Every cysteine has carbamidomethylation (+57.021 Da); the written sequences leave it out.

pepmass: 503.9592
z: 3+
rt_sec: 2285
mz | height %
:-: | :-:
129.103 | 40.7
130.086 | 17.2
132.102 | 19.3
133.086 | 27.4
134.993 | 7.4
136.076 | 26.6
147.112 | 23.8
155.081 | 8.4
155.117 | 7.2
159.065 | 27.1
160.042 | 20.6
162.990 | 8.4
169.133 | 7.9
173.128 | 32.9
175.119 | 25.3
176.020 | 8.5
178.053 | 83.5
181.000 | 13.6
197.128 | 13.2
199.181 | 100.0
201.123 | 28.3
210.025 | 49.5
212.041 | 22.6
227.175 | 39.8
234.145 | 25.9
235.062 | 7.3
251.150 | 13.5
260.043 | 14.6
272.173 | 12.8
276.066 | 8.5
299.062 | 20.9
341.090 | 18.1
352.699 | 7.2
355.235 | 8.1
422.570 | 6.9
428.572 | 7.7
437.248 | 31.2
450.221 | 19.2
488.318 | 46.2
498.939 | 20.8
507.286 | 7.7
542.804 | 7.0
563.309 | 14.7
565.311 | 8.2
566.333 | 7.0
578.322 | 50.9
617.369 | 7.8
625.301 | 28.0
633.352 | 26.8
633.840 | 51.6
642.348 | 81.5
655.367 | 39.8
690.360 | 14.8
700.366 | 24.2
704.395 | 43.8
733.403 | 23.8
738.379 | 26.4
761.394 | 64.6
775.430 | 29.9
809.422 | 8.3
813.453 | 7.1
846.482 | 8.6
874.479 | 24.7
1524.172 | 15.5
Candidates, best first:
1) LLQAASLLHLSESK 0.99
Formula: C67H116N18O21
Cleavages seen: 10 of 13
From protein: Clustered mitochondria protein homolog (clua, O15818)
Protein positions: 592-605
Taxon: Dictyostelium discoideum
Observed mass: 1508.856 Da
Peak annotations: 147.112 -> y1, 234.145 -> y2, 450.221 -> y4, 563.309 -> y5, 700.366 -> y6, 813.453 -> y7, 507.286 -> y9(2+), 542.804 -> y10(2+), 578.322 -> y11(2+), 642.348 -> y12(2+), 428.572 -> y12(3+), 227.175 -> b2, 355.235 -> b3, 129.103 -> y1-H2O, 130.086 -> y1-NH3, 633.352 -> y12-H2O(2+), 633.840 -> y12-NH3(2+), 566.333 -> b6-H2O, 199.181 -> a2

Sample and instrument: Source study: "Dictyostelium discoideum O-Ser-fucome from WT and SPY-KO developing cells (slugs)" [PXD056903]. Organism(s): Dictyostelium discoideum. Anti-FOS antibody bead immunoprecipitation from CHAPS lysate, elution with methylfucoside in urea, reduction, alkylation, LysC/trypsin digestion, C18 cleanup; nanoLC 75 min gradient, Q Exactive Plus, stepped HCD, top 20. Recorded for this sample: strain: AX3; genotype: wild type; treatment: immunoprecipitation with anti-O-Ser-fucose antibody; extract: anti-FOS immunoprecipitate. The proteins were cleaved with trypsin. The measurements used Q Exactive Plus as the mass spectrometer and HCD for fragmentation.